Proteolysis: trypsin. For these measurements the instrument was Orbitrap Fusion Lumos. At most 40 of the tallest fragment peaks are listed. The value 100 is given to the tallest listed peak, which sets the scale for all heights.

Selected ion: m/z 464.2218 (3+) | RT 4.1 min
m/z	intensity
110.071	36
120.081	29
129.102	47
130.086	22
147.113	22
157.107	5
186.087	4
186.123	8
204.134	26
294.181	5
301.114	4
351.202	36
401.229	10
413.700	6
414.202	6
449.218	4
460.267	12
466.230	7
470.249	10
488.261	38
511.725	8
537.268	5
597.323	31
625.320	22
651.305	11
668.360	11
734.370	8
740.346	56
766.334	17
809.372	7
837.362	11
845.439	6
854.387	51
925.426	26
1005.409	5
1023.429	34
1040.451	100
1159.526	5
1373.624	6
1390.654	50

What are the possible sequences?
* RPFSHDNADFGK: near certain, 99%

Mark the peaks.
1040.451 [b9], 740.346 [b6], 854.387 [b7], 1390.654 [parent], 129.102 [y1-H2O], 488.261 [b4], 110.071 [Imm-H], 351.202 [y3], 1023.429 [b9-NH3], 597.323 [a5], 120.081 [Imm-F], 925.426 [b8], 204.134 [y2], 625.320 [b5], 147.113 [y1], 130.086 [y1-NH3], 766.334 [y7], 460.267 [a4], 837.362 [b7-NH3], 651.305 [y6], 470.249 [b4-H2O], 401.229 [b3], 186.123 [y2-H2O], 511.725 [b9-H2O^2], 466.230 [y4], 537.268 [y5], 186.087 [internal NA], 301.114 [internal DNA]

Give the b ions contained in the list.
b3, b4, b5, b6, b7, b8 and b9.